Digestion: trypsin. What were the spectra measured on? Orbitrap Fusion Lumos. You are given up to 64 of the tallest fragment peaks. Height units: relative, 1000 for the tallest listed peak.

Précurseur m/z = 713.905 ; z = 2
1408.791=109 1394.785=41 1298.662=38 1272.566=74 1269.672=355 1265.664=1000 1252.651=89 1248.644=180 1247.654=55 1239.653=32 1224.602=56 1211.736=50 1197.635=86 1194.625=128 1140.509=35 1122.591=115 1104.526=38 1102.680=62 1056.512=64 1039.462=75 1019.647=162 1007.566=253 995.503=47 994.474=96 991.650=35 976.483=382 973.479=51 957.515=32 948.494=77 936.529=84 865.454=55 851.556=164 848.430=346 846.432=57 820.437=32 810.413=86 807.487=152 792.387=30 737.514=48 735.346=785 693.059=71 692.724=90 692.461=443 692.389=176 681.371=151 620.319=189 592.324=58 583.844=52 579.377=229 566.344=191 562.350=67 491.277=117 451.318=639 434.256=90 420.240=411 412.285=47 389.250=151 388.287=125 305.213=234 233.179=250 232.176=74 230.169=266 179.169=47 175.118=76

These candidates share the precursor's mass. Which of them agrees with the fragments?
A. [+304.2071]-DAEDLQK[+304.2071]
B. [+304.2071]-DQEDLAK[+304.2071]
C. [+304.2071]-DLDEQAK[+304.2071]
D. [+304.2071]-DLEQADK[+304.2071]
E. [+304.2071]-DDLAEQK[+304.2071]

Answer: A
b and y ions with a match: 12 for A, 4 for B, 4 for C, 5 for D and 6 for E.

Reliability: almost certain
Assigned peaks:
305.21 → whole tag
420.24 → b1
451.32 → y1
491.28 → b2
562.35 → y2-17
579.38 → y2
592.32 → a3
620.32 → b3
692.46 → y3
735.35 → b4
807.49 → y4
820.44 → a5
848.43 → b5
936.53 → y5
948.49 → a6
976.48 → b6
1007.57 → y6